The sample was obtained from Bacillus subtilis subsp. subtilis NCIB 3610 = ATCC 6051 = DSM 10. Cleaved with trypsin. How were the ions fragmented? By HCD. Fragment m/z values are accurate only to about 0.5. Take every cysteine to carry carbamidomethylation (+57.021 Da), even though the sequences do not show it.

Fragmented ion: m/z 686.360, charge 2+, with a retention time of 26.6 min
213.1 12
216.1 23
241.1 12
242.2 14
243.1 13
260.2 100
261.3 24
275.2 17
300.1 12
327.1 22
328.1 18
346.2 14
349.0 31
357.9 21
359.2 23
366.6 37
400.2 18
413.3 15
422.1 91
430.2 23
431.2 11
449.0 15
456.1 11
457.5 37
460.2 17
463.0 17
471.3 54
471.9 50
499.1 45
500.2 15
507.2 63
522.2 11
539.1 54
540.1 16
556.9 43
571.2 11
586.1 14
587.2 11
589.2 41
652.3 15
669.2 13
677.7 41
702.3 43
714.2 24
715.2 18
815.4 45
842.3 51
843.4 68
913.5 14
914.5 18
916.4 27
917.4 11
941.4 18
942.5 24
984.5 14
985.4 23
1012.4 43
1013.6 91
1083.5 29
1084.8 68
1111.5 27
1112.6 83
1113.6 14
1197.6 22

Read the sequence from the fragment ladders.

Taking the precursor at m/z 686.360 with its charge of 2+, we get a neutral mass of 1370.705 Da.

From a start of water plus a proton (19.018), the y ions read from the C-terminal end:
y2 275.2: +256.2 = perhaps K/Q + K/Q
y3 346.2: +71.0 = A
y4 460.2: +114.0 = N
y5 589.2: +129.0 = E
y6 702.3: +113.1 = L/I
y7 815.4: +113.1 = L/I
y8 916.4: +101.0 = T
From: last y ion; to: whole peptide (MH+); difference: 455.3 = an unread stretch

Take a proton (1.007) as the start and read the b series from the N-terminus:
b ion 241.1: +240.1 = an unread stretch
b ion 456.1: +215.0 = a gap, perhaps K/Q + S, or N + T

From these steps alone: {240.1}{215.0}TLLENA{256.2}. Each L may be isoleucine.

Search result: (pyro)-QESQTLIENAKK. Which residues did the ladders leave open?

Gap 240.1 -> (pyro)-QE (240.075)
Gap 215.0 -> SQ (215.091)
Gap 256.2 -> KK (256.190)
Its calculated mass is 1370.704 Da, and the precursor gives 1370.705.

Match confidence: confident, 99%
Peak assignments: b2 at 241.1; y2 at 275.2; a3 at 300.1; y3 at 346.2; b4 at 456.1; y4 at 460.2; b5-H2O at 539.1; y5-H2O at 571.2; y5 at 589.2; b6-H2O at 652.3; y6 at 702.3; y7 at 815.4; y8 at 916.4; y8+i at 917.4